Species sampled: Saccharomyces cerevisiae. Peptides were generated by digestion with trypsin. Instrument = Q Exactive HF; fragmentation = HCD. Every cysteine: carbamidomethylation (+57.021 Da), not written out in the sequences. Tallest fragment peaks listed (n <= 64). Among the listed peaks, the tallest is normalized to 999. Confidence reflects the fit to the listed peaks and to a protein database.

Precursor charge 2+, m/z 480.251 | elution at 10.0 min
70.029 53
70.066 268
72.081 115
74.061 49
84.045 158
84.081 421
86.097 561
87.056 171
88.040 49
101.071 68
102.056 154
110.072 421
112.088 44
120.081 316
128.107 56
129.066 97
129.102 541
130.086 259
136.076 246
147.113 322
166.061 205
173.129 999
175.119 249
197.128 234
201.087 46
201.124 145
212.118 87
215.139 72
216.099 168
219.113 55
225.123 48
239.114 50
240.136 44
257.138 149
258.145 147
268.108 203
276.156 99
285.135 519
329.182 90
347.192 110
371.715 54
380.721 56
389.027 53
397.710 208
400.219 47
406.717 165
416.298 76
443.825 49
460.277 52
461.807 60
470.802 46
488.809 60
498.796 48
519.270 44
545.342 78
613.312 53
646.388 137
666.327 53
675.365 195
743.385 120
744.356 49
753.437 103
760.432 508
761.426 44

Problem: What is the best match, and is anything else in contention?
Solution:
- FHTNLAEK (confidence 99%)

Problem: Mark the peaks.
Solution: imm T at 74.061, imm E-H2O at 84.045, imm K-NH3 at 84.081, imm L/I at 86.097, imm N at 87.056, imm E at 102.056, imm H at 110.072, imm F at 120.081, y(1)-H2O at 129.102, y(1)-NH3 at 130.086, y(1) at 147.113, a(2) at 257.138, y(2)-H2O at 258.145, y(2) at 276.156, b(2) at 285.135, y(3)-H2O at 329.182, y(3) at 347.192, y(7)-H2O^2 at 397.710, internal TNLA at 400.219, y(7)^2 at 406.717, y(4) at 460.277, b(5) at 613.312, y(6) at 675.365

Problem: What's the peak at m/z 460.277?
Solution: Ion y(4) is the peak at m/z 460.277: the last 4 residues (LAEK), charge 1+.

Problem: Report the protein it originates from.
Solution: Acetyl-CoA hydrolase (ACH1, P32316), residues 507 to 514.